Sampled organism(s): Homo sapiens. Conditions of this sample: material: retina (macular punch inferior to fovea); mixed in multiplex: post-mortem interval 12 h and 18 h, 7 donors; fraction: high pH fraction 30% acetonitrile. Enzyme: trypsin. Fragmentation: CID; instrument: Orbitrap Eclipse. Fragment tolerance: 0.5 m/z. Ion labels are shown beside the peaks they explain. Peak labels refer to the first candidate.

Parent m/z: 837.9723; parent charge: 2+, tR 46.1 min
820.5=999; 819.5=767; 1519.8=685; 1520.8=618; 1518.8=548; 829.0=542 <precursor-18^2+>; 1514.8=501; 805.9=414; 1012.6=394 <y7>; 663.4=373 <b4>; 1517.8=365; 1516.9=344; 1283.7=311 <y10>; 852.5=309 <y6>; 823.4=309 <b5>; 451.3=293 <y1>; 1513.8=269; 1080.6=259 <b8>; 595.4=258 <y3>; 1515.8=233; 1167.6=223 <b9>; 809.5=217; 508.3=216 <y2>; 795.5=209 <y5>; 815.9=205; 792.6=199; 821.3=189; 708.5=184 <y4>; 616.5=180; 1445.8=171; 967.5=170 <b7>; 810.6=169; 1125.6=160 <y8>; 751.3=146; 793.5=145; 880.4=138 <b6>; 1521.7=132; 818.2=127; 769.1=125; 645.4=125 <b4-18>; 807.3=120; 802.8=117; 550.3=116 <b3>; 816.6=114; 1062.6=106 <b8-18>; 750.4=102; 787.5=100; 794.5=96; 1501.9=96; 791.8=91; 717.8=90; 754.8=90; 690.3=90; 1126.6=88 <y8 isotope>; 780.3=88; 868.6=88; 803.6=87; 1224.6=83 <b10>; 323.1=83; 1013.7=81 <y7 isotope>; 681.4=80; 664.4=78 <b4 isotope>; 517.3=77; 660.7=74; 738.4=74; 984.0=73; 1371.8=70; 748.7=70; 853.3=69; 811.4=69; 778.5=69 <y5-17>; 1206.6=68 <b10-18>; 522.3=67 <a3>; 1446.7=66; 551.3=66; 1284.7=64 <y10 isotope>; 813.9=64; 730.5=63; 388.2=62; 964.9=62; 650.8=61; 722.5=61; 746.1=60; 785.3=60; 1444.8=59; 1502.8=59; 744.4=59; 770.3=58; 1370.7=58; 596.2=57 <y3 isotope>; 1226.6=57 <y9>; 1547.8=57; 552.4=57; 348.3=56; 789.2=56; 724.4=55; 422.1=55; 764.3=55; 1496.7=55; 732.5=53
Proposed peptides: {"[TMTpro]-SGTLC[Carbamidomethyl]GSLSGK[TMTpro]": "99%"}
Molecular formula: C58[13C]14H125N15[15N]4O23S; Calculated monoisotopic mass: 1673.9268 Da; Error: +2.0 ppm; Explained intensity: 32%; Cleavages seen: 10 of 10; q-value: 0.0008; Protein match: MAGUK p55 subfamily member 2 (MPP2, Q14168); Residues: 330-340; Taxon: Homo sapiens; Observed mass: 1673.930 Da; Cleavage: one end was not made by the enzyme